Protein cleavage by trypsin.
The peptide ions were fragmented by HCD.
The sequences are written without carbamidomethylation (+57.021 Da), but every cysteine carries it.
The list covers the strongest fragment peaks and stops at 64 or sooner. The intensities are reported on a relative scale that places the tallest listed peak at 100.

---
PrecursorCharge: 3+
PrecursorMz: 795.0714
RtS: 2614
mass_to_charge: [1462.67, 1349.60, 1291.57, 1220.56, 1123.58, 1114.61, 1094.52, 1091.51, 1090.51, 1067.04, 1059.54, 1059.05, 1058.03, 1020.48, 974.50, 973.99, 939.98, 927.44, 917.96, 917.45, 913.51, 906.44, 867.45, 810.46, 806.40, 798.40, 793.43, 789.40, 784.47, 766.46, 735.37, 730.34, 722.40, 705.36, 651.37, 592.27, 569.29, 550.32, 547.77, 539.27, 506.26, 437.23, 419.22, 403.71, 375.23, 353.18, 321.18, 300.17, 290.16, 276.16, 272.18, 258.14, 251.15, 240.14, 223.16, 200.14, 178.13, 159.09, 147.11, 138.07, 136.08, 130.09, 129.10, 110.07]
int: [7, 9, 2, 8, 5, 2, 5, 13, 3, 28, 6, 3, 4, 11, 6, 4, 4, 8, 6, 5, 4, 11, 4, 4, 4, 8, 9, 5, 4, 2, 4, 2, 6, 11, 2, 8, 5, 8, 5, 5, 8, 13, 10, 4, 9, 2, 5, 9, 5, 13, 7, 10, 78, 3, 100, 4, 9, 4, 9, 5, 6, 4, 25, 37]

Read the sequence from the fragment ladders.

Since the precursor at m/z 795.0714 has charge 3+, its neutral mass is 2382.192 Da.

Take water plus a proton (19.018) as the start and read the y series from the C-terminus:
y1 147.11: +128.09 = K
y2 276.16: +129.05 = E
y3 375.23: +99.07 = V
y4 506.26: +131.03 = M
y6 735.37: +229.11 = a gap consistent with Q + T
y8 906.44: +171.07 = a gap consistent with G + N
y9 1020.48: +114.04 = N
y10 1091.51: +71.03 = A
y11 1220.56: +129.05 = E
y12 1349.60: +129.04 = E
y13 1462.67: +113.07 = L/I
Mass difference, last y ion to MH+: 920.53 = an unread stretch

b ladder, read from the N-terminal end, beginning with a proton (1.007):
b2 251.15: +250.14 = a gap consistent with H + L/I
b3 437.23: +186.08 = W
b4 550.32: +113.09 = L/I
b5 651.37: +101.05 = T
b6 722.40: +71.03 = A
b7 793.43: +71.03 = A

Joining the ladders at b 793.43 and y 1462.67: 128.11 = K

The steps fix (250.14 Da)WLTAAKLEEAN(171.07 Da)(229.11 Da)MVEK, where a mass stands for residues that they leave open. L stands for leucine or isoleucine, which have the same mass.

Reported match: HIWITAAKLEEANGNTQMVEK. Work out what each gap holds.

Gap 250.14 -> HI (250.143)
Gap 171.07 -> GN (171.064)
Gap 229.11 -> TQ (229.106)
Its calculated mass is 2382.200 Da, and the precursor gives 2382.192.

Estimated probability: 0.99
Fragment ions: [(110.07, "imm H"), (129.10, "y1-H2O+"), (130.09, "y1-NH3+"), (147.11, "y1+"), (159.09, "imm W"), (200.14, "internal-AK"), (223.16, "a2+"), (251.15, "b2+"), (258.14, "y2-H2O+"), (272.18, "internal-IW-CO"), (276.16, "y2+"), (300.17, "internal-IW"), (375.23, "y3+"), (419.22, "b3-H2O+"), (437.23, "b3+"), (506.26, "y4+"), (550.32, "b4+"), (651.37, "b5+"), (722.40, "b6+"), (735.37, "y6+"), (789.40, "prec-NH3+++"), (793.43, "b7+"), (906.44, "y8+"), (917.45, "y17++"), (917.96, "y17++ isotope"), (973.99, "y18++"), (1020.48, "y9+"), (1058.03, "y19-H2O++"), (1067.04, "y19++"), (1091.51, "y10+"), (1123.58, "y20++"), (1220.56, "y11+"), (1349.60, "y12+"), (1462.67, "y13+")]